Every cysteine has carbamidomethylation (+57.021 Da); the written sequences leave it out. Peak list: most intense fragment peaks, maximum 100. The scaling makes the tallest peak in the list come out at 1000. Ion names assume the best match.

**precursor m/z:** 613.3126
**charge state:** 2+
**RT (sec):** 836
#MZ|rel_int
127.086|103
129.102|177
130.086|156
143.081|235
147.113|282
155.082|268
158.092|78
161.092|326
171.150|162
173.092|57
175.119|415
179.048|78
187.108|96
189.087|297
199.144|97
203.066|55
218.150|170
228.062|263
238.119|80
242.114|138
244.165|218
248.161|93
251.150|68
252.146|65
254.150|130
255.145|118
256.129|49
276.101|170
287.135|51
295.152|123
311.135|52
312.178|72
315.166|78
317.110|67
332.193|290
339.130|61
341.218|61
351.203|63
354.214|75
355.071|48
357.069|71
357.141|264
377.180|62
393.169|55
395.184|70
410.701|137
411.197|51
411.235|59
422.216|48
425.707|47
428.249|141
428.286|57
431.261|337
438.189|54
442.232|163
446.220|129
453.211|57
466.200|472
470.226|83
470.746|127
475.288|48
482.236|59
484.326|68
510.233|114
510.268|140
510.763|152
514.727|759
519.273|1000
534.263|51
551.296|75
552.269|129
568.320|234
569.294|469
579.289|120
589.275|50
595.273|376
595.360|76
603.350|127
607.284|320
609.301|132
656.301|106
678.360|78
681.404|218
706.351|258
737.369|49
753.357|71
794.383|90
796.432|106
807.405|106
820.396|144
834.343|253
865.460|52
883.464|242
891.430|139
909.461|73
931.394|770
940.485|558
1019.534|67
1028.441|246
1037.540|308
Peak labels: 129.102 = y1-H2O+, 130.086 = y1-NH3+, 147.113 = y1+, 161.092 = a2+, 189.087 = b2+, 218.150 = y2+, 238.119 = int TPG-H2O, 242.114 = int PGS, 256.129 = int TPG, 315.166 = y3-NH3+, 332.193 = y3+, 357.141 = int PGSD, 422.216 = int HVNA, 431.261 = y4+, 442.232 = y8++, 453.211 = int SDLH, 470.226 = int PGSDL, 470.746 = y9++, 510.268 = y10-H2O++, 510.763 = y10-NH3++, 519.273 = y10++, 551.296 = y5-NH3+, 568.320 = y5+, 607.284 = int PGSDLH, 681.404 = y6+, 796.432 = y7+, 865.460 = y8-H2O+, 883.464 = y8+, 940.485 = y9+, 1019.534 = y10-H2O+, 1037.540 = y10+
Leading candidate: STPGSDLHVNAK
Probability: 0.99
Modified residues: none
Formula: C51H84N16O19
Error: +0.6 ppm
Explained intensity: 40%
Precursor neutral mass: 1224.611 Da
Order not fixed by the main ion series: S1-T2

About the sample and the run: The sample was taken from Homo sapiens. The sample: clinical group: histologically normal; time: adult; material: monocytes; extract: basic reversed-phase peptide fractionation; method: basic reversed-phase fractionation, LTQ Orbitrap Elite; fraction: 27. Fragment ions were generated by HCD.